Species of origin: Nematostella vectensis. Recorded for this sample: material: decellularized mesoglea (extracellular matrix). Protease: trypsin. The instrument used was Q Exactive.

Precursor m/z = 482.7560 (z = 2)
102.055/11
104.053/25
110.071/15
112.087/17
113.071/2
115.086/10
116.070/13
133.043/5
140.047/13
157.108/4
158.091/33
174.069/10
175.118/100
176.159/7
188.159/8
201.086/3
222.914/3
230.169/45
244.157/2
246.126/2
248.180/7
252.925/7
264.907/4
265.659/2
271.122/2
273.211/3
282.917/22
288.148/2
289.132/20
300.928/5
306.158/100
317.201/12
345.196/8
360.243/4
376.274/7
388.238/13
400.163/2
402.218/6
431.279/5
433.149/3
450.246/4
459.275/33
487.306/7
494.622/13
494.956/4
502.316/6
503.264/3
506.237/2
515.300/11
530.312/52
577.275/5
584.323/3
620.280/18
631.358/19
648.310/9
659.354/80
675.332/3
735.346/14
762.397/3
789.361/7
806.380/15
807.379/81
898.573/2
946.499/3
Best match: [TMT6plex]-SAAAEMR, 0.99
Theoretical neutral mass: 963.5011 Da; Mass error: -3.7 ppm; Cleavages seen: 6 of 6; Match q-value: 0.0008; Protein match: Succinyl-CoA:3-ketoacid-coenzyme A transferase (NEMVEDRAFT_v1g180278, A7RNT1); Species: Nematostella vectensis; Order not fixed by the main ion series: none
Fragment ions:
102.055/11 imm E
104.053/25 imm M
110.071/15 ?
112.087/17 imm R-NH3
113.071/2 ?
115.086/10 ?
116.070/13 ?
133.043/5 ?
140.047/13 ?
157.108/4 y1-H2O
158.091/33 y1-NH3
174.069/10 ?
175.118/100 y1
176.159/7 ?
188.159/8 ?
201.086/3 int. AE
222.914/3 ?
230.169/45 tag ion
244.157/2 ?
246.126/2 ?
248.180/7 ?
252.925/7 ?
264.907/4 ?
265.659/2 ?
271.122/2 ?
273.211/3 ?
282.917/22 ?
288.148/2 y2-H2O
289.132/20 y2-NH3
300.928/5 ?
306.158/100 y2
317.201/12 b1
345.196/8 ?
360.243/4 a2
376.274/7 ?
388.238/13 b2
400.163/2 ?
402.218/6 ?
431.279/5 a3
433.149/3 ?
450.246/4 ?
459.275/33 b3
487.306/7 ?
494.622/13 ?
494.956/4 ?
502.316/6 a4
503.264/3 ?
506.237/2 y4
515.300/11 ?
530.312/52 b4
577.275/5 y5
584.323/3 ?
620.280/18 ?
631.358/19 a5
648.310/9 y6
659.354/80 b5
675.332/3 ?
735.346/14 ?
762.397/3 ?
789.361/7 ?
806.380/15 ?
807.379/81 ?
898.573/2 ?
946.499/3 ?